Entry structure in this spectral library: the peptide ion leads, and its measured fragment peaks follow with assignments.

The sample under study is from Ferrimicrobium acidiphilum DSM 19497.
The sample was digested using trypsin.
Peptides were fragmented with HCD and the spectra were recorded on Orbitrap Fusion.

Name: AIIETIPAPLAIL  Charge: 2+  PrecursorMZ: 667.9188
m=122.877;h=4 m=157.133;h=7[a2] m=173.383;h=45 m=173.402;h=100 m=185.128;h=7[b2] m=245.186;h=8[y2] m=298.212;h=6[b3] m=450.272;h=10[int PAPLA] m=453.769;h=16 m=496.890;h=7
m=563.358;h=6[int PAPLAI] m=623.379;h=12[b6-H2O] m=694.445;h=7[y7] m=809.480;h=6[b8] m=906.515;h=6[b9] m=1090.672;h=8[b11]
Probability correct: 0.99